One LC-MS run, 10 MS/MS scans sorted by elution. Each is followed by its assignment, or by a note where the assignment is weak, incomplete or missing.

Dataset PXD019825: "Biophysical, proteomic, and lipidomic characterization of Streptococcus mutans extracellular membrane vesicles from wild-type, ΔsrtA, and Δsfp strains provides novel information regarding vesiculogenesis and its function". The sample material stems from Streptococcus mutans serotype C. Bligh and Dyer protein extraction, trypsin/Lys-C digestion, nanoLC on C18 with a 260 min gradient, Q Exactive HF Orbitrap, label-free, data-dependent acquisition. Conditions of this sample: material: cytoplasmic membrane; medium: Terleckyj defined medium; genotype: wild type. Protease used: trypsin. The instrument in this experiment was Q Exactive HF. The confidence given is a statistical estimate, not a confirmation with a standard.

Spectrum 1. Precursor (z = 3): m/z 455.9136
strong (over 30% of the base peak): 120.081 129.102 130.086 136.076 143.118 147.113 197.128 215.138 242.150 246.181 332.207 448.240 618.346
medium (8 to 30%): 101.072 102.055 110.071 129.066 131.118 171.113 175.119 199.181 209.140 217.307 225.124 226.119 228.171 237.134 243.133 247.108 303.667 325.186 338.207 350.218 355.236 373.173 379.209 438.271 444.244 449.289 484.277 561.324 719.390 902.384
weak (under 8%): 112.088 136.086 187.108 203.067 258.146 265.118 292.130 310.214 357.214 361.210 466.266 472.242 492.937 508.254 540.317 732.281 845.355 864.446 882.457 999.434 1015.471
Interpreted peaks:
* 147.113 = y1 +K
* 246.181 = y2 +V
* 361.210 = y3 +D
* 448.240 = y4 +S
* 561.324 = y5 +I
* 618.346 = y6 +G
* 719.390 = y7 +T
* 882.457 = y8 +Y
* 243.133 = b2 +EI
* 484.277 = b4 +IQ
* 129.102 = y1-H2O
* 130.086 = y1-NH3
* 228.171 = y2-H2O
* 864.446 = y8-H2O
* 225.124 = b2-H2O
* 338.207 = b3-H2O
* 466.266 = b4-H2O
* 102.055 = a1
* 215.138 = a2
* 143.118 = int. GI-CO
* 171.113 = int. GI
* 203.067 = int. SD
* 242.150 = int. IQ
* 247.108 = int. YT-H2O
* 258.146 = int. GIS
* 265.118 = int. YT
* 292.130 = int. QY
* 355.236 = int. IIQ
* 373.173 = int. GISD
* 101.072 = immonium Q
* 136.076 = immonium Y
Putative peptide: EIIQYTGISDVK, very high, 99%
Formula: C61H100N14O21; Order not fixed by the main ion series: E1-I2, I3-Q4

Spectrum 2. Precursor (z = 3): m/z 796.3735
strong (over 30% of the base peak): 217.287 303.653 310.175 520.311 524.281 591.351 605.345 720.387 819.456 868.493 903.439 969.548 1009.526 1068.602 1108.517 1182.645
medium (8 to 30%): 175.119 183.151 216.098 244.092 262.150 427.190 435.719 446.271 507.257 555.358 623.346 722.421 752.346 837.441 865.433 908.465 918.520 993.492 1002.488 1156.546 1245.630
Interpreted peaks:
* 175.119 = y1 +R
* 262.150 = y2 +S
* 446.271 = y4 +AI
* 722.421 = y6 +YL
* 837.441 = y7 +D
* 1009.526 = y9 +TA
* 1156.546 = y10 +M(+15.99)
* 216.098 = b2 +SQ
* 427.190 = b4-H2O
Putative peptide: SQQTISASNANEM(+15.99)TADYLAISR, high, 90%
Formula: C97H159N29O39S; Order not fixed by the main ion series: S1-Q2, Q3-E12, T14-A15, Y17-L18, A19-I20

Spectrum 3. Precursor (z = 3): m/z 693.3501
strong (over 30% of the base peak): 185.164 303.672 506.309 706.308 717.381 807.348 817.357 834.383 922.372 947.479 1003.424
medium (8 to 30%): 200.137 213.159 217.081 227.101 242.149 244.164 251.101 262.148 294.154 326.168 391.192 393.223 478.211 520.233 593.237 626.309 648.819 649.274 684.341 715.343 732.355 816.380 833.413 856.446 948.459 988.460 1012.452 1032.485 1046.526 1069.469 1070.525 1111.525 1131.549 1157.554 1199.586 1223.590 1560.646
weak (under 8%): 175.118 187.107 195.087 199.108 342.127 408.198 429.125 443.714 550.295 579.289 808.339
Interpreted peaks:
* 478.211 = y4
* 593.237 = y5 +D
* 706.308 = y6 +L
* 834.383 = y7 +Q
* 947.479 = y8 +I
* 1046.526 = y9 +V
* 732.355 = b6
* 833.413 = b7 +T
* 1032.485 = b9 +AQ
* 1131.549 = b10 +V
* 817.357 = y7-NH3
* 1157.554 = y10-NH3
* 579.289 = y10-NH3^2+
* 715.343 = b6-NH3
* 816.380 = b7-NH3
* 408.198 = b7-H2O^2+
* 443.714 = b8-H2O^2+
* 251.101 = a2
* 326.168 = int. PEV
* 626.309 = int. PEVTAQ
Putative peptide: DYKPEVTAQVIQLDSEDK, high, 90%
Formula: C90H144N22O34; Order not fixed by the main ion series: D1-V6, A8-Q9, S15-K18

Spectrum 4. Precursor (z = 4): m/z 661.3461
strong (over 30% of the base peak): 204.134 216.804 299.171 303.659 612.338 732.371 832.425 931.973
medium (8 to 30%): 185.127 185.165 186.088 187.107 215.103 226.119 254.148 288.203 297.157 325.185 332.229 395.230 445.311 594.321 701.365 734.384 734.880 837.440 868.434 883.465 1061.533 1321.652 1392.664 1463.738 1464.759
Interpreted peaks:
* 204.134 = y2 +GK
* 332.229 = y3 +K
* 445.311 = y4 +I
* 1321.652 = y11
* 1463.738 = y13 +AA
* 732.371 = y13^2+
* 832.425 = y15^2+ +SI
* 931.973 = y18^2+ +GAA
* 186.088 = b2 +QG
* 299.171 = b3 +I
* 612.338 = b6 +IAE
* 837.440 = b9 +PAG
* 187.107 = y2-NH3
* 1061.533 = y9-H2O
* 395.230 = b4-NH3
* 594.321 = b6-H2O
* 185.127 = int. IA
* 226.119 = int. PAG
* 297.157 = int. PAGA
Putative peptide: QGIIAEPAGAASIAALEEM(+15.99)KDDIKGK, high, 90%
Formula: C113H192N30O40S; Order not fixed by the main ion series: Q1-G2, I4-E6, P7-A8, S12-I13, L16-D22, G25-K26

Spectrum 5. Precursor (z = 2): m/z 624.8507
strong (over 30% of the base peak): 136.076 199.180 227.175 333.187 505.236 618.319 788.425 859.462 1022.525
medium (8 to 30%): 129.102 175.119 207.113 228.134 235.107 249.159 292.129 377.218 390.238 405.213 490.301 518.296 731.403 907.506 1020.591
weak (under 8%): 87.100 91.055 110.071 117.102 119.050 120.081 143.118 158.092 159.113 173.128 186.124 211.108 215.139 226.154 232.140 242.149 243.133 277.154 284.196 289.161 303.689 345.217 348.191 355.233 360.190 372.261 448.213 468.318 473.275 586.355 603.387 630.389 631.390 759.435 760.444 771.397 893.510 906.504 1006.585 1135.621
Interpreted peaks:
* 175.119 = y1 +R
* 232.140 = y2 +G
* 333.187 = y3 +T
* 448.213 = y4 +D
* 505.236 = y5 +G
* 618.319 = y6 +L
* 731.403 = y7 +I
* 788.425 = y8 +G
* 859.462 = y9 +A
* 1022.525 = y10 +Y
* 227.175 = b2 +LL
* 390.238 = b3 +Y
* 518.296 = b5 +AG
* 158.092 = y1-NH3
* 771.397 = y8-NH3
* 199.180 = a2
* 490.301 = a5
* 207.113 = int. YA-CO
* 235.107 = int. YA
* 242.149 = int. AGI
* 249.159 = int. LY-CO
* 277.154 = int. LY
* 284.196 = int. GIL
* 292.129 = int. YAG
* 348.191 = int. LYA
* 355.233 = int. AGIL
* 405.213 = int. LYAG
* 136.076 = immonium Y
Putative peptide: LLYAGILGDTGR, very high, 99%
Formula: C56H93N15O17; Order not fixed by the main ion series: none

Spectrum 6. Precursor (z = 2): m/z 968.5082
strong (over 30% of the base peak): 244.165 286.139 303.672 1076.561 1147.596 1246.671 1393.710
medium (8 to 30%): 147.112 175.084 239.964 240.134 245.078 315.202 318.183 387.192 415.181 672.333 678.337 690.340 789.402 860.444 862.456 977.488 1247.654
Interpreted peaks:
* 147.112 = y1 +K
* 244.165 = y2 +P
* 315.202 = y3 +A
* 678.337 = y6 +SFE
* 862.456 = y8 +AL
* 977.488 = y9 +D
* 1076.561 = y10 +V
* 1147.596 = y11 +A
* 1246.671 = y12 +V
* 1393.710 = y13 +F
* 286.139 = b3 +VAD
* 415.181 = b4 +E
* 690.340 = b6 +KF
* 789.402 = b7 +V
* 860.444 = b8 +A
* 672.333 = b6-H2O
* 245.078 = int. DE
Putative peptide: VADEKFVAVDALSFEAPK, very high, 99%
Formula: C89H138N20O28; Order not fixed by the main ion series: V1-D3, A11-L12, S13-E15

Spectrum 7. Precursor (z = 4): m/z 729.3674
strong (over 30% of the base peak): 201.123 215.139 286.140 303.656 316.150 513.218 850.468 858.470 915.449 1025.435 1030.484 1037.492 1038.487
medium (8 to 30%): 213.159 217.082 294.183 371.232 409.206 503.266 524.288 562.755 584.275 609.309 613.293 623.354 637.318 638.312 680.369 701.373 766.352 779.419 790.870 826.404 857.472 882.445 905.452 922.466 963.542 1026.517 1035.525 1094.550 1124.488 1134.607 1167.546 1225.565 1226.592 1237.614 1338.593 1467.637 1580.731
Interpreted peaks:
* 524.288 = y4
* 623.354 = y5 +V
* 915.449 = y7 +YE
* 1030.484 = y8 +D
* 1167.546 = y9 +H
* 584.275 = y9^2+
* 1338.593 = y11 +NG
* 1467.637 = y12 +E
* 1580.731 = y13 +L
* 790.870 = y13^2+
* 905.452 = y24^3+
* 201.123 = b2 +TV
* 316.150 = b3 +D
* 922.466 = b9
* 1237.614 = b23-H2O^2+
* 286.140 = int. DIG
* 371.232 = int. GTVL
Putative peptide: TVDIGIEHGTVLVLENGHDYEVTTFR, high, 90%
Formula: C129H200N34O43; Order not fixed by the main ion series: T1-V2, I4-G9, T10-V13, N16-G17, Y20-E21, T23-R26

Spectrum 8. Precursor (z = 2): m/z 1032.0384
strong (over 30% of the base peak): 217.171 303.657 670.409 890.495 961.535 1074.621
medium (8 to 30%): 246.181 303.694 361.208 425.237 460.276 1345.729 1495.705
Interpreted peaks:
* 890.495 = y8
* 961.535 = y9 +A
* 1345.729 = y12 +LDR
Putative peptide: FEDVINLDRADIDSVLTK, low, 60%; else something else, low, 40%

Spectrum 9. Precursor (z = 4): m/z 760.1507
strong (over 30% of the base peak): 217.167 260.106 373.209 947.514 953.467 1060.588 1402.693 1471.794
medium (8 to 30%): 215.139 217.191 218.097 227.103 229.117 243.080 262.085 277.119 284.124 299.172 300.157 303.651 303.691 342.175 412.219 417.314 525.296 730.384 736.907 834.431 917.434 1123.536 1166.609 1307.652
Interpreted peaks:
* 373.209 = y3 +PEK
* 834.431 = y7
* 947.514 = y8 +I
* 1060.588 = y9 +I
* 1471.794 = y13
* 260.106 = b2 +MQ
* 243.080 = b2-NH3
* 215.139 = int. IT
* 227.103 = int. PE
* 284.124 = int. PAD
* 412.219 = int. PADK
* 525.296 = int. PADKI
Putative peptide: MQITQGMDGHGILIAPADKIINSFLPEK, low, 60%; else something else, low, 40%

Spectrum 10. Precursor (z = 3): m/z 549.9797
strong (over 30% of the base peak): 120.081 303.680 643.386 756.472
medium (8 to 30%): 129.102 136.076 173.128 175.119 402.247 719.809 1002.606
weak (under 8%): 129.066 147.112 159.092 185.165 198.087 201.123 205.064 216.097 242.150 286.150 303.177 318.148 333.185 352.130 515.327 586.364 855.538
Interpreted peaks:
* 175.119 = y1 +R
* 303.177 = y2 +Q
* 402.247 = y3 +V
* 515.327 = y4 +L
* 586.364 = y5 +A
* 643.386 = y6 +G
* 756.472 = y7 +I
* 855.538 = y8 +V
* 1002.606 = y9 +F
* 129.066 = b2 +GA
* 216.097 = b3 +S
* 286.150 = y2-NH3
* 198.087 = b3-H2O
* 173.128 = int. SI-CO
* 201.123 = int. SI
* 205.064 = int. GM(+15.99)
* 242.150 = int. IGA
* 318.148 = int. LGM(+15.99)
* 352.130 = int. GM(+15.99)F
* 120.081 = immonium F
Putative peptide: GASILGM(+15.99)FVIGALVQR, very high, 99%
Formula: C74H126N20O20S; Order not fixed by the main ion series: G1-A2, I4-M7